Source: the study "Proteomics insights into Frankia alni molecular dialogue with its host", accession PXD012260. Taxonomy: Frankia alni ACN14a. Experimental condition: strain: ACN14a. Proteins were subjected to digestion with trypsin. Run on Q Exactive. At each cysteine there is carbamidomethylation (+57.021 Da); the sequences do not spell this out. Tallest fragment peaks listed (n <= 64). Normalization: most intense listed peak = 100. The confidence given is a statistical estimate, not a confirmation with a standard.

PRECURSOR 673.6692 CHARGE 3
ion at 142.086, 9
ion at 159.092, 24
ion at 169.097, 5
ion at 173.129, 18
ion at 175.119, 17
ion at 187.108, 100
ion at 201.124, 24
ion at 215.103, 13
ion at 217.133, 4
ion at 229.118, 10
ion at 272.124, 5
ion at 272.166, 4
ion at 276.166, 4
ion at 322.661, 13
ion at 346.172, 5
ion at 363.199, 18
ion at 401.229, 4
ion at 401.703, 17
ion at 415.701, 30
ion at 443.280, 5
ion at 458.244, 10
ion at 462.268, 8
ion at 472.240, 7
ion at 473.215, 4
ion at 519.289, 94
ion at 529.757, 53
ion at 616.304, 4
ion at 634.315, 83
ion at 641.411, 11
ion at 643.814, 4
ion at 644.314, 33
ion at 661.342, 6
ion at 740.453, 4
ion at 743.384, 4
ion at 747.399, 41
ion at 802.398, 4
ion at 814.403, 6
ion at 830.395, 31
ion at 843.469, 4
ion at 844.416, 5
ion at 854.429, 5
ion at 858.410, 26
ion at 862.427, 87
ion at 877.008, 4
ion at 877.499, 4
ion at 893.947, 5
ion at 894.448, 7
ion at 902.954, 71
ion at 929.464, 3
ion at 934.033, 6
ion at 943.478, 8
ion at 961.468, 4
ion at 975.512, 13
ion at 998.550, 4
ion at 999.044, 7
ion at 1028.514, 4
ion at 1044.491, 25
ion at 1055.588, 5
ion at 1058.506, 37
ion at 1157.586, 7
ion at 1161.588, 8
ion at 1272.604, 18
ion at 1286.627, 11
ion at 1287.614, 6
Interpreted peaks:
m/z 175.12: y1 +R
m/z 276.17: y2 +T
m/z 363.20: y3 +S
m/z 462.27: y4 +V
m/z 519.29: y5 +G
m/z 634.32: y6 +D
m/z 747.40: y7 +I
m/z 862.43: y8 +D
m/z 975.51: y9 +I
m/z 1161.59: y10 +W
m/z 854.43: y14 2+
m/z 902.95: y15 2+ +P
m/z 215.10: b2 +DV
m/z 743.38: b6
m/z 858.41: b7 +D
m/z 1044.49: b8 +W
m/z 1272.60: b10 +ID
m/z 346.17: y3-NH3
m/z 616.30: y6-H2O
m/z 844.42: y8-H2O
m/z 893.95: y15-H2O 2+
m/z 894.45: y15-NH3 2+
m/z 943.48: y16-H2O 2+
m/z 187.11: a2
m/z 201.12: internal-ID-CO
m/z 229.12: internal-ID
m/z 272.12: internal-DGV
m/z 401.23: internal-PFR
m/z 644.31: internal-PFRQD
m/z 830.40: internal-PFRQDW
m/z 159.09: W immonium
ID: DVPFRQDWIDIDGVSTR (99%)
PTMs: none
Formula: C89H135N25O29
Theoretical neutral mass: 2017.9858 Da
Precursor error: +0.0 ppm
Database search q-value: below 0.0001